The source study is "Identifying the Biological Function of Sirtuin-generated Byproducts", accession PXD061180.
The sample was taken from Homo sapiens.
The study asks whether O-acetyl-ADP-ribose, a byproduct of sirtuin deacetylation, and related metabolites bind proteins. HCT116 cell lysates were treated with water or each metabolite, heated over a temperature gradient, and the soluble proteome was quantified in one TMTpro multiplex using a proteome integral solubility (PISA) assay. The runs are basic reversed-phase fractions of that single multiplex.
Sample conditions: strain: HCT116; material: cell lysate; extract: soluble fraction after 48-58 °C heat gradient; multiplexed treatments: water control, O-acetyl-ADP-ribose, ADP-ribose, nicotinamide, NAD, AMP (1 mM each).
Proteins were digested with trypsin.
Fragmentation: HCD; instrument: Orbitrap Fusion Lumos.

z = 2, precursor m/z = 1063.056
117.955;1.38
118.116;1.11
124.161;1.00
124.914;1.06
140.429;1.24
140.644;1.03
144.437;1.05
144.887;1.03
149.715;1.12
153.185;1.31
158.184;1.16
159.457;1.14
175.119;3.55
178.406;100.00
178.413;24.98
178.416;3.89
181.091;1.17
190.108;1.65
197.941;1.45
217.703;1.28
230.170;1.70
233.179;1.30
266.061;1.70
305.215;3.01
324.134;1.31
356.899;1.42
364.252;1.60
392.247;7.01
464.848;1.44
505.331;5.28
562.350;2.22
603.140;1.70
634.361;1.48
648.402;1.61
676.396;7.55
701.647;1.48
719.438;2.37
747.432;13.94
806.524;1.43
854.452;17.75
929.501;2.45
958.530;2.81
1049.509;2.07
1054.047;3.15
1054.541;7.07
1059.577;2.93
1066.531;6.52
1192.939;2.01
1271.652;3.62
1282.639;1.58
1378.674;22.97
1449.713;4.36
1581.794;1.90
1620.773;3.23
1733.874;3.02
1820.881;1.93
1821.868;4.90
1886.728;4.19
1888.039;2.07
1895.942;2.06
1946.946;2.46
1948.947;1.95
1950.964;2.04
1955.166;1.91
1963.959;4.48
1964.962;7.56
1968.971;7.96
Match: [TMTpro]-SLGNAPNTPDFYQQLR (99%)
Monoisotopic mass: 2124.0925 Da | Backbone bonds with an ion: 10 of 15 | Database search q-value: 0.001 | Protein: cGMP-inhibited 3',5'-cyclic phosphodiesterase 3B (PDE3B, Q13370) | Neutral mass: 2124.097 Da
Ions assigned: {"175.119": "y1", "305.215": "tag ion", "364.252": "a1", "392.247": "b1", "505.331": "b2", "562.350": "b3", "648.402": "a4", "676.396": "b4", "719.438": "a5", "747.432": "b5", "854.452": "y6", "958.530": "b7", "1049.509": "y8-17", "1054.047": "prec-18^2", "1054.541": "prec-17^2", "1059.577": "b8", "1066.531": "y8", "1271.652": "b10", "1378.674": "y11", "1449.713": "y12", "1581.794": "b12", "1620.773": "y14", "1733.874": "y15", "1820.881": "b14-17"}